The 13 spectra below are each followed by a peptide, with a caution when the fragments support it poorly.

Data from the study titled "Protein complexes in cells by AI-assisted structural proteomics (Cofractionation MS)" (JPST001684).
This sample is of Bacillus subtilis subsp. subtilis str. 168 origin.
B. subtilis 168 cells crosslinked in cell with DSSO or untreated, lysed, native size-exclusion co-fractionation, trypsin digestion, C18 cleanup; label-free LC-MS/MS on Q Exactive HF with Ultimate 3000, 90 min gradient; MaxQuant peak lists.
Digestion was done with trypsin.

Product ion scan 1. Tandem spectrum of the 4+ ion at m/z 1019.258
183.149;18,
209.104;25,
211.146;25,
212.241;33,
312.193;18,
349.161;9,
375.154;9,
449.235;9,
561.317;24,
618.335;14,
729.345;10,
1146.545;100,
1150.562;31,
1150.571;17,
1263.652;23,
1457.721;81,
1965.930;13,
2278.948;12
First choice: HAPAAIGPYSQGIIVNNMFYSSGQIPLTPSGEMVNGDIK (confidence 60%)
Peaks accounted for: internal IP-CO at 183.149, b2 at 209.104, internal IP at 211.146, internal PLT at 312.193, b6 at 561.317, b7 at 618.335, y11 at 1146.545, b12 at 1150.562, b13 at 1263.652, y14 at 1457.721

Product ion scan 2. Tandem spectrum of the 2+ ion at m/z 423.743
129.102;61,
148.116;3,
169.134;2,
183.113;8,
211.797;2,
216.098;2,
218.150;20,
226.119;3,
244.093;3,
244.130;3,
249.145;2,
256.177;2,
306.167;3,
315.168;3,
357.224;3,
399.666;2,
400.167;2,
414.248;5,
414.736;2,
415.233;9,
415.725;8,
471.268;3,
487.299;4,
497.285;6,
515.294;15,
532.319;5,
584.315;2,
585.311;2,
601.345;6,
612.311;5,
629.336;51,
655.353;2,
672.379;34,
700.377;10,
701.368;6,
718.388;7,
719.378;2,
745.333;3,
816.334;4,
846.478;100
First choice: RVTGTNAK (confidence 90%)
Explained intensity: 82%
Peaks accounted for: y1-H2O at 129.102, internal TN at 216.098, y2 at 218.150, b5-H2O^2 at 249.145, b2 at 256.177, b6-H2O^2 at 306.167, b6^2 at 315.168, b3 at 357.224, b4 at 414.248, parent-H2O^2 at 414.736, parent-NH3^2 at 415.233, a5 at 487.299, b5-H2O at 497.285, b5 at 515.294, a6 at 601.345, b6-NH3 at 612.311, b6 at 629.336, a7 at 672.379, b7 at 700.377, parent at 846.478

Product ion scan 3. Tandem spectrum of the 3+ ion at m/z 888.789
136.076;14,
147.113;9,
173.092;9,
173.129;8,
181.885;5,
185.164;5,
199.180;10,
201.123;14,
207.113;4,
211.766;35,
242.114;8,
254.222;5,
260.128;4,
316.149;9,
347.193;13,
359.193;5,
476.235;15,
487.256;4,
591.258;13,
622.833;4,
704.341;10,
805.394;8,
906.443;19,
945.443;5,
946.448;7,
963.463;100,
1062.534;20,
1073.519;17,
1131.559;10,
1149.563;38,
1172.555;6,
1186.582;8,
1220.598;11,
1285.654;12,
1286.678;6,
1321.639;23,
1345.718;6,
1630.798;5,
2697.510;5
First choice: none found

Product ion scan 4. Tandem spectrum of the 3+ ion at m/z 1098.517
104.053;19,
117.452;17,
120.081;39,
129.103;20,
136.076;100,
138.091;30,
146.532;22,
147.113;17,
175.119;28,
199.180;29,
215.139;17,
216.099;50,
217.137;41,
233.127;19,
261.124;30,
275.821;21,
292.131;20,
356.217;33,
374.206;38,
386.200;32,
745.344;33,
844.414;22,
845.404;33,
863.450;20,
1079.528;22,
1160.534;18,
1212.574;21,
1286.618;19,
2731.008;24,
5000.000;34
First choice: none found

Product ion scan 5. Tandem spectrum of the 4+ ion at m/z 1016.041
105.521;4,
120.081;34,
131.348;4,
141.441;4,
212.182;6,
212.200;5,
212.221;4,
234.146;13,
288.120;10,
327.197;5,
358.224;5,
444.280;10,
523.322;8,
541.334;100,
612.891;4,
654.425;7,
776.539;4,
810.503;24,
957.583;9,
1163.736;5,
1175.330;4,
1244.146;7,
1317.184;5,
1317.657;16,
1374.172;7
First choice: AAYPIHMINNIVTPSMAGHPSAIVFLTADAFGVLPPISK (confidence 60%)
Peaks accounted for: imm F at 120.081, y2 at 234.146, internal TAD at 288.120, y4 at 444.280, y5-H2O at 523.322, y5 at 541.334, y6 at 654.425, y8 at 810.503, y9 at 957.583, b25^2 at 1317.184

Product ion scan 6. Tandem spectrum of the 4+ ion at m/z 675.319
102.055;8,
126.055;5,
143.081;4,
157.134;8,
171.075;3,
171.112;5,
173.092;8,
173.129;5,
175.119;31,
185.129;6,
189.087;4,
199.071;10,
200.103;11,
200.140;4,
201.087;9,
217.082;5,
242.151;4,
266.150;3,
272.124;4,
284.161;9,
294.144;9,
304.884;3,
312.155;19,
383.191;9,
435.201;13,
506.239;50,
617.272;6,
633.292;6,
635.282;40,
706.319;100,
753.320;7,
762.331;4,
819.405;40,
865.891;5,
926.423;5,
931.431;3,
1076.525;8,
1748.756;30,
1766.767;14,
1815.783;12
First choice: unassigned

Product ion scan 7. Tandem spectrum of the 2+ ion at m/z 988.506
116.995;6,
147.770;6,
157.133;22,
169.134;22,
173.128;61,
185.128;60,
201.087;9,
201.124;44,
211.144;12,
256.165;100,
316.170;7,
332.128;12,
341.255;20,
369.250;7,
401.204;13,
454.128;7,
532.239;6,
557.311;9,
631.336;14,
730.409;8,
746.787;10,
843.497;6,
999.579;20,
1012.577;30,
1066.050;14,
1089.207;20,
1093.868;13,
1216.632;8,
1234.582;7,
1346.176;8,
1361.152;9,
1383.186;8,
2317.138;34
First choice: none found

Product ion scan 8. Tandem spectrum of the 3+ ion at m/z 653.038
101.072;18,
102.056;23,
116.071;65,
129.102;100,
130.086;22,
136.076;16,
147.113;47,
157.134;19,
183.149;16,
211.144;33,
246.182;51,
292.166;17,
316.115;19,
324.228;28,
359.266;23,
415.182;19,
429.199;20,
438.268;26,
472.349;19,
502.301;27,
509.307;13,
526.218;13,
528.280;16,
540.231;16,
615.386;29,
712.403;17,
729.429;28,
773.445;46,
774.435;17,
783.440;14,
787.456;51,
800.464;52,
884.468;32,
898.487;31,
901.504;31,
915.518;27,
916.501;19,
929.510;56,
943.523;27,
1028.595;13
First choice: not identified

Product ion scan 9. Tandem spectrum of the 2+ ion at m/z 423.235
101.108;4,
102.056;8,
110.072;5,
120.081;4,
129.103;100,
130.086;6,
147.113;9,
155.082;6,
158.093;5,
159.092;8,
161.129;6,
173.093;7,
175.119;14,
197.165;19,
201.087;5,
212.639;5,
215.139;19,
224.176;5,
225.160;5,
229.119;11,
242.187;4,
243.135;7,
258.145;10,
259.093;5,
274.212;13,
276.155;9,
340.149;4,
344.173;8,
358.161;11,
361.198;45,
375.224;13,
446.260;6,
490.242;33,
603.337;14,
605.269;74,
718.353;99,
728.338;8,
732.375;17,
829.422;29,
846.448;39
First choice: IEEVVEK (confidence 90%)
Explained intensity: 31%
Peaks accounted for: imm K at 101.108, imm E at 102.056, y1-H2O at 129.103, y1-NH3 at 130.086, y1 at 147.113, a2 at 215.139, b2 at 243.135, y2-H2O at 258.145, y2 at 276.155, y3 at 375.224, y5 at 603.337, y6 at 732.375

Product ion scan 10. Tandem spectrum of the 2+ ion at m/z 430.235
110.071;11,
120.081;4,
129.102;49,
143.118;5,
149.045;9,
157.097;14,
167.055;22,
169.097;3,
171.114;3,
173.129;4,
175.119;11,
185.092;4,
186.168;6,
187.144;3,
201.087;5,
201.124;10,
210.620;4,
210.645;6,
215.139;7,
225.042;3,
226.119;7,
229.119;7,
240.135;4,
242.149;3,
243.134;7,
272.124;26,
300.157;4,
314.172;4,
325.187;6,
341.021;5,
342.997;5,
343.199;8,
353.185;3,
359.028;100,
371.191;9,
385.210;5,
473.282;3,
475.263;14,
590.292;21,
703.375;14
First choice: GVIDNSVR (confidence 70%)
Peaks accounted for: a2 at 129.102, b2 at 157.097, y1 at 175.119, b4 at 385.210, y4 at 475.263, y5 at 590.292, y6 at 703.375

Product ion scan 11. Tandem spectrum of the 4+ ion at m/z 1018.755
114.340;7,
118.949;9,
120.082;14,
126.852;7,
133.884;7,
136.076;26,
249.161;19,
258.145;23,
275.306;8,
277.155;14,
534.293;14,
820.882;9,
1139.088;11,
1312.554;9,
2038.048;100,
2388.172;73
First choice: LYTGVLAGEQEYNFVPHVTVGQNLSDDEHSDVLGQLK (confidence 60%)
Peaks accounted for: imm F at 120.082, imm Y at 136.076, a2 at 249.161, internal TGV at 258.145, b2 at 277.155, b5 at 534.293, y22 at 2388.172

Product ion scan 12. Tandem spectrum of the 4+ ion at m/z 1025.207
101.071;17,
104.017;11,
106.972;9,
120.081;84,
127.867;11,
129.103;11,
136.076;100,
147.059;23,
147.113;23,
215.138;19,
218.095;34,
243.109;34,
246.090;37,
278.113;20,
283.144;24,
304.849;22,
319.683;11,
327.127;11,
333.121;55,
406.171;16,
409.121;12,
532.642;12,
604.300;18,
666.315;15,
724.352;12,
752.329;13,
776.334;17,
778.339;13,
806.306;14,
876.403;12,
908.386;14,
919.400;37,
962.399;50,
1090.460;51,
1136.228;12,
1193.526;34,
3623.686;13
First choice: C[+71.0371]ASPNDFIFYNQLEGGNGSVVHSGDNLTGAGEGDDENVK (confidence 90%)
Peaks accounted for: imm Q at 101.071, imm F at 120.081, y1-H2O at 129.103, imm Y at 136.076, a1 at 147.059, y1 at 147.113, internal LT at 215.138, a2 at 218.095, internal NQ at 243.109, b2 at 246.090, internal YN at 278.113, internal PND at 327.127, b3 at 333.121, internal YNQ at 406.171, y5 at 604.300, y7 at 776.334, b7 at 806.306, y27^3 at 876.403, b8 at 919.400, y9 at 962.399, y11 at 1090.460

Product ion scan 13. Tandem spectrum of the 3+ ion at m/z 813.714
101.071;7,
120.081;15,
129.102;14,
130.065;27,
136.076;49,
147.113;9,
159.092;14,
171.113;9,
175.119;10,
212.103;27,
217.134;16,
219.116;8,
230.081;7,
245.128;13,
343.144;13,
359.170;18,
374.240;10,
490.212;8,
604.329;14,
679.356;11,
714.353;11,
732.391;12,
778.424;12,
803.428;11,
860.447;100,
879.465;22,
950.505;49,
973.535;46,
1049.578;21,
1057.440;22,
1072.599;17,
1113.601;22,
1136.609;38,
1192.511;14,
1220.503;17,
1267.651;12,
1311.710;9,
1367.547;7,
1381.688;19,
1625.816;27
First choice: not identified